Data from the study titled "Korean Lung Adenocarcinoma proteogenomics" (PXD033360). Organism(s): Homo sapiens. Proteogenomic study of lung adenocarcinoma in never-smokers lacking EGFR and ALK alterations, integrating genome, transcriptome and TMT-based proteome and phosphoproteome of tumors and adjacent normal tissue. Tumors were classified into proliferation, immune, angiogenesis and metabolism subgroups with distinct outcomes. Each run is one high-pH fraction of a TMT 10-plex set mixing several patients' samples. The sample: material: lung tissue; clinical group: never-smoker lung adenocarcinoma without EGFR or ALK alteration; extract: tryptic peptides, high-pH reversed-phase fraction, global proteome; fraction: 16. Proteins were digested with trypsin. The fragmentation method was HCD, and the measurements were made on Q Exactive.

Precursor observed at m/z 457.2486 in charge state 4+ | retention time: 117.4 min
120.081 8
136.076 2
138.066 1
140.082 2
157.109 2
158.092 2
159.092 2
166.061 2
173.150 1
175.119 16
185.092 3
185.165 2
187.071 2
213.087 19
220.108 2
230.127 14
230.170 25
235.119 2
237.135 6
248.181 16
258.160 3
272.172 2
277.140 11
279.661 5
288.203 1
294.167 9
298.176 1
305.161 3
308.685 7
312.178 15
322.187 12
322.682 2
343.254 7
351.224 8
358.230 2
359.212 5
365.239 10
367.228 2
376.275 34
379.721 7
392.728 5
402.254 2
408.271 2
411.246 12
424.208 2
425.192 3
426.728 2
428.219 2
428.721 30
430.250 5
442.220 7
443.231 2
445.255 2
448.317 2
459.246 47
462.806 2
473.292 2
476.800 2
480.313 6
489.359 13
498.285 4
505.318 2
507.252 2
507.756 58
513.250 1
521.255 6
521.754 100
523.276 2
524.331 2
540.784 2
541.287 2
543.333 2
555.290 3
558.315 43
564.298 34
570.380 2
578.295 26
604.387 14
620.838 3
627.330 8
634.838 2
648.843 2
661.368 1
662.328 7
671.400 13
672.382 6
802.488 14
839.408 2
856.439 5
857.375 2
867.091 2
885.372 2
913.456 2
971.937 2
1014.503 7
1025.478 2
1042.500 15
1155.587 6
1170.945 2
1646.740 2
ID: [TMT6plex]-EREPDGELLVHRF, almost certain
Calculated mass: 1824.9685 Da
Intensity explained: 53%
Backbone bonds with an ion: 10 of 12
Measured neutral mass: 1824.965 Da
Order taken from the database: P4-D5, R12-F13
Matched peaks:
322.187 y(2)
459.246 y(3)
230.127 y(3)^2
558.315 y(4)
279.661 y(4)^2
671.400 y(5)
359.212 b(1)
258.160 b(2)^2
322.682 b(3)^2
856.439 b(5)
428.721 b(5)^2
913.456 b(6)
1042.500 b(7)
521.754 b(7)^2
1155.587 b(8)
578.295 b(8)^2
634.838 b(9)^2
305.161 y(2)-NH3
442.220 y(3)-NH3
541.287 y(4)-NH3
498.285 b(2)-NH3
627.330 b(3)-NH3
839.408 b(5)-NH3
1025.478 b(7)-NH3
1014.503 a(7)
185.092 internal PD-CO
187.071 internal GE
213.087 internal PD
237.135 internal VH
294.167 internal HR
120.081 Imm-F
230.170 cleaved tag